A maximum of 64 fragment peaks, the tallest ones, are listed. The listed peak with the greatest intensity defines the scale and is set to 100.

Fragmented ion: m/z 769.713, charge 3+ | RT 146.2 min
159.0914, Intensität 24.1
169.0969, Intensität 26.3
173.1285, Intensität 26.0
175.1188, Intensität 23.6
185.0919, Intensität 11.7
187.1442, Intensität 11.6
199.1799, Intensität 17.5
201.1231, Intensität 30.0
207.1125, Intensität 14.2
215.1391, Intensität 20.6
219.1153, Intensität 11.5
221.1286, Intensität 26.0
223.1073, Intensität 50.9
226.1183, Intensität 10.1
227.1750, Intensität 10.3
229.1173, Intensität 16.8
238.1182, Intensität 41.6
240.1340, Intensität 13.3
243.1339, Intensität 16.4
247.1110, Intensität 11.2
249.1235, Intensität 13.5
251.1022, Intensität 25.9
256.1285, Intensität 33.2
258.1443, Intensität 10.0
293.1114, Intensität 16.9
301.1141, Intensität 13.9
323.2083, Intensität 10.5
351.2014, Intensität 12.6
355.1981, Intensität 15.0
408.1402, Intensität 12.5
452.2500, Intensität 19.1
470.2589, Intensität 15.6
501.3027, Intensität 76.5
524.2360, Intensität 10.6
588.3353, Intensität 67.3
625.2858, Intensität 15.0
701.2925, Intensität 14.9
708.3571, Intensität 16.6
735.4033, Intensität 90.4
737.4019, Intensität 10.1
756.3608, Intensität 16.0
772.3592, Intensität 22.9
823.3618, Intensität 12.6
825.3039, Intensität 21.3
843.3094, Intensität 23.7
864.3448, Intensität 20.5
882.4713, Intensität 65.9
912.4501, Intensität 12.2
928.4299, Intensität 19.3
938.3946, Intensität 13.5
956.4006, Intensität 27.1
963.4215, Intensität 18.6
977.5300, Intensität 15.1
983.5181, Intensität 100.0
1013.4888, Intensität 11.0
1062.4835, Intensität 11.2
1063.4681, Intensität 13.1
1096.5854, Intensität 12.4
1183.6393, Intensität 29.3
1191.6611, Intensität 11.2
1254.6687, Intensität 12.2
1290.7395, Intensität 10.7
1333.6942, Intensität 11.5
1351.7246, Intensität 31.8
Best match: SYYEDQGIPASITFFSPSGLK
Match probability: 0.99
Calculated monoisotopic mass: 2306.1107 Da | Backbone bonds with an ion: 10 of 20 | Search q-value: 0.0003 | Organism: Mus musculus | Order not fixed by the main ion series: S1-Y2, Y3-G7, S11-I12, P17-K21
Fragment annotation: 501.3027 y5, 588.3353 y6, 735.4033 y7, 882.4713 y8, 983.5181 y9, 1183.6393 y11, 1254.6687 y12, 1351.7246 y13, 251.1022 b2, 843.3094 b7, 956.4006 b8, 825.3039 b7-H2O, 938.3946 b8-H2O, 223.1073 a2, 169.0969 PA internal, 173.1285 SI-CO internal, 185.0919 SP internal, 187.1442 IT-CO internal, 201.1231 SI internal, 215.1391 IT internal, 221.1286 TF-CO internal, 238.1182 PAS-H2O internal, 240.1340 SGL-H2O internal, 249.1235 TF internal, 256.1285 PAS internal, 258.1443 SGL internal, 293.1114 YE internal, 301.1141 DQG internal, 355.1981 PSGL internal, 408.1402 YED internal, 470.2589 PASIT internal

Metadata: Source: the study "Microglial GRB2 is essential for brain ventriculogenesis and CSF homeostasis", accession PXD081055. Sample origin: Mus musculus. The sample: material: whole brain; genotype: microglia-specific Grb2 knockout (Cx3cr1-Cre Grb2 fl/fl); health: hydrocephalus. Digestion was done with trypsin. Fragmentation by HCD; spectra measured on Q Exactive Plus.